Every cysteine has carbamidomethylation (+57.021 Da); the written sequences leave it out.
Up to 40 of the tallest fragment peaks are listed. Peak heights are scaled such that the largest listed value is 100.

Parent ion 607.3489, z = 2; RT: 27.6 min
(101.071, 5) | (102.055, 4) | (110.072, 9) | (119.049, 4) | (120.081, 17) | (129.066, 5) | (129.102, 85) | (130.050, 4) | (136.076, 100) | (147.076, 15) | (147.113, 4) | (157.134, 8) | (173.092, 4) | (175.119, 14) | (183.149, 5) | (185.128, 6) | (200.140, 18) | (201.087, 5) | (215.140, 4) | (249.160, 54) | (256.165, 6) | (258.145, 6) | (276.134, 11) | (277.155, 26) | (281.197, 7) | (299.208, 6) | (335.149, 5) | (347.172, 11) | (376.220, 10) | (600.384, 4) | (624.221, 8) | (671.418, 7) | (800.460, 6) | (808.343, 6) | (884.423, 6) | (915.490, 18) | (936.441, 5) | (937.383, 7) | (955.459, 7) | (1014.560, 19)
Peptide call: AKVDEAVNVLR
Assignment confidence: firm, 99%
Could also be: none found
Chemical formula: C52H92N16O17 | Explained intensity: 19% | Backbone bonds with an ion: 6 of 10 | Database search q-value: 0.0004
Ions assigned: 102.055: imm. E | 175.119: y1+ | 200.140: b2+ | 281.197: b3-H2O+ | 299.208: b3+ | 600.384: y5+ | 671.418: y6+ | 800.460: y7+ | 915.490: y8+ | 1014.560: y9+

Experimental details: Biological source: Macrostomum lignano. Conditions of this sample: strain: DV1. Digestion was done with trypsin. MS instrument: Q Exactive | fragmentation: HCD.